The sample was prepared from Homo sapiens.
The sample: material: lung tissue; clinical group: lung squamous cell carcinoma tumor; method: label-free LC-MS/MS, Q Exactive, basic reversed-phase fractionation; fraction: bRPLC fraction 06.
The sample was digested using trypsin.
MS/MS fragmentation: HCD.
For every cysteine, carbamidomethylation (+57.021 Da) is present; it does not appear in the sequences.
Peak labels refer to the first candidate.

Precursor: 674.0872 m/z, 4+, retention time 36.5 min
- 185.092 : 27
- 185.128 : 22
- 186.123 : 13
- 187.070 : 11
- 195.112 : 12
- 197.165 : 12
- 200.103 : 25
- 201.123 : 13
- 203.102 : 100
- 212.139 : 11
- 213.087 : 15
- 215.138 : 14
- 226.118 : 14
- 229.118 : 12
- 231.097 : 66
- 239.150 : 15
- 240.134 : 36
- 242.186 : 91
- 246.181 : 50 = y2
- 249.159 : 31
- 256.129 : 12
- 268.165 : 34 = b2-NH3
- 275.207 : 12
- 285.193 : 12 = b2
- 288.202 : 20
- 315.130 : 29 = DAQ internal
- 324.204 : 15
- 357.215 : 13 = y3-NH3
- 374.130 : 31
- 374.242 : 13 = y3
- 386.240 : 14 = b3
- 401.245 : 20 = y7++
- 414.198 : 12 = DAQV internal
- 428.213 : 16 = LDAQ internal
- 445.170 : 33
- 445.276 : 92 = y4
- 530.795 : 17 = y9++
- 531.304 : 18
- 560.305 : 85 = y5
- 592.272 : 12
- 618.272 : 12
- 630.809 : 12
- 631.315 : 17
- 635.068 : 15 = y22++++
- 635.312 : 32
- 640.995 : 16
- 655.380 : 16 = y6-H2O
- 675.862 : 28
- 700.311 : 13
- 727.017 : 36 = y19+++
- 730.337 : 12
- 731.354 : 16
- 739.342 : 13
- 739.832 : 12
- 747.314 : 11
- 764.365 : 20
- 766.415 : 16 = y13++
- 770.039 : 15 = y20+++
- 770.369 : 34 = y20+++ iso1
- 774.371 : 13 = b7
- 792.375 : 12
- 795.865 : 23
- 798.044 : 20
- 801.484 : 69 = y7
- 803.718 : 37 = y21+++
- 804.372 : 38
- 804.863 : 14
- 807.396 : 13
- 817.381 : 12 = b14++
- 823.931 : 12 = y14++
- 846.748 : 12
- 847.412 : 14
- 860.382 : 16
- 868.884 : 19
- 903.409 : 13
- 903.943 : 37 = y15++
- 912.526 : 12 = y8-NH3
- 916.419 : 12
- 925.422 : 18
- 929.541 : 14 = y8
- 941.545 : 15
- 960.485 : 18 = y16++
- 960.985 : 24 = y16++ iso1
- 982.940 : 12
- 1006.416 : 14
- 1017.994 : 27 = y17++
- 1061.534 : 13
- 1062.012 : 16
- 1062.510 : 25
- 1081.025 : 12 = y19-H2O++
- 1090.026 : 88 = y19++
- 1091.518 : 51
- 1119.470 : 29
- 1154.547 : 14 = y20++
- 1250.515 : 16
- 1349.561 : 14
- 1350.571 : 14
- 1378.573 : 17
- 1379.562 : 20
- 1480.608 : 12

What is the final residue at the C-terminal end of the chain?
The residue is lysine (K).

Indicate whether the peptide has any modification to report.
Yes, as follows: carbamylation on the N-terminus.

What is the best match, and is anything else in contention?
[Carbamyl]-LKTEGSDLCDRVSEMQKLDAQVK
ID confidence: 99%